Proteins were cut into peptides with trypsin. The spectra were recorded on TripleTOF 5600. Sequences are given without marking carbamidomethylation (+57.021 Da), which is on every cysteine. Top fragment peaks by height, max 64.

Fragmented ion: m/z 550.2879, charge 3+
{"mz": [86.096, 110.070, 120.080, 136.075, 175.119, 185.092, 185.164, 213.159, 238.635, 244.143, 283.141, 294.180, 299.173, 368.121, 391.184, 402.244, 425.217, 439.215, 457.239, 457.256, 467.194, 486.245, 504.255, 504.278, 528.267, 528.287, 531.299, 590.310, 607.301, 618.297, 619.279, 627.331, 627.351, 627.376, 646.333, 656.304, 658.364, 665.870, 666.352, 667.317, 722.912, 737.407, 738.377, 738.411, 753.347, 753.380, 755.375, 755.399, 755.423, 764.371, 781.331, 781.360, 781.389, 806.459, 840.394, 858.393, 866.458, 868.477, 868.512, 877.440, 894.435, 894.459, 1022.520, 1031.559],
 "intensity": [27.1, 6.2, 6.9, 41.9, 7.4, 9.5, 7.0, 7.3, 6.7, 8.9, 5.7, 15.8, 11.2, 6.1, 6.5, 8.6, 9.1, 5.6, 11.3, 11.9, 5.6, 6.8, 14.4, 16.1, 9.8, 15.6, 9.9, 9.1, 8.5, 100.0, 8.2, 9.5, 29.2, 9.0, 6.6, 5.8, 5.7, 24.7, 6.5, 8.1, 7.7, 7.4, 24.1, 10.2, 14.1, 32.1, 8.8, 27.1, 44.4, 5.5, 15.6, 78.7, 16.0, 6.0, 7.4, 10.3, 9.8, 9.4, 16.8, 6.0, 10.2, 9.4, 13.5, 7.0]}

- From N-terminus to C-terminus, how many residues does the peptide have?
  It contains 13 residues.

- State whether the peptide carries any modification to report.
  Negative.

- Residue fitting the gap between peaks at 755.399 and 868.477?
  The gap amounts to 113.078; the matching residue is leucine or isoleucine (L/I) at residue mass 113.084.

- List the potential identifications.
  RSPYNYLQVAYFK
Match confidence: 0.99

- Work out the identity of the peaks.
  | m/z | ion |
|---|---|
| 618.297 | b5 |
| 781.360 | b6 |
| 136.075 | imm. Y |
| 627.351 | y5 |
| 86.096 | imm. L/I |
| 755.399 | y6 |
| 738.377 | y6-NH3 |
| 504.278 | internal YLQV |
| 294.180 | y2 |
| 528.287 | y4 |
| 504.255 | b4 |
| 1022.520 | b8 |
| 457.239 | y3 |
| 299.173 | internal QVA |
| 185.092 | internal SP |
| 894.459 | b7 |
| 868.477 | y7 |
| 244.143 | b2 |
| 1031.559 | y8 |
| 120.080 | imm. F |
| 486.245 | b4-H2O |
| 646.333 | y10-NH3++ |
| 391.184 | b6++ |
| 439.215 | b7-NH3++ |

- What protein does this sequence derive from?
  Prolyl 3-hydroxylase 1 (P3H1, Q32P28), residues 143 to 155.

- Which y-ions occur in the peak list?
  y2, y3, y4, y5, y6, y7 and y8.